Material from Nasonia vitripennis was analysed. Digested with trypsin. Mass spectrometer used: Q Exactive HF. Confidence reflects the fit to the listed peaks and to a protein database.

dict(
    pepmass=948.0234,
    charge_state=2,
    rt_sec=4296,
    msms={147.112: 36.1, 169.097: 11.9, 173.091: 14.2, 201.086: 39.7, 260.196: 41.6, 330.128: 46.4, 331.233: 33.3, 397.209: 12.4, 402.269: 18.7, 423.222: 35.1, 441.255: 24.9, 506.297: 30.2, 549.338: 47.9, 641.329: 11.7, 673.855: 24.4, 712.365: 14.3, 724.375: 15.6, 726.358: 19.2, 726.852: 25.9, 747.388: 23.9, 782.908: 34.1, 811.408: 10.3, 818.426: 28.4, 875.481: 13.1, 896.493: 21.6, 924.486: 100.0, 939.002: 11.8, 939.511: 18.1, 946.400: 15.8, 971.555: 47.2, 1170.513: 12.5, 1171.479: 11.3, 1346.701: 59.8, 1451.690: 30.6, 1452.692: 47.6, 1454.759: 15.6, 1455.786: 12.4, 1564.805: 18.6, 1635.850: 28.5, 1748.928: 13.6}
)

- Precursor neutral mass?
  The neutral mass is 1894.032 Da, from (m/z − 1.00728) × 2.

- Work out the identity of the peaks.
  {"147.112": "y1", "260.196": "y2", "331.233": "y3", "402.269": "y4", "423.222": "int. PPLD", "441.255": "b4", "549.338": "y5", "641.329": "int. PPLDFA", "673.855": "b13++", "724.375": "b7", "747.388": "b14++", "782.908": "b15++", "811.408": "b8", "818.426": "b16++", "896.493": "a9", "924.486": "b9", "939.511": "precursor-NH3++", "971.555": "y9", "1346.701": "b13", "1564.805": "b15", "1635.850": "b16", "1748.928": "b17"}

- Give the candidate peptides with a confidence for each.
  INGRPGESLPPLDFAALK, 99%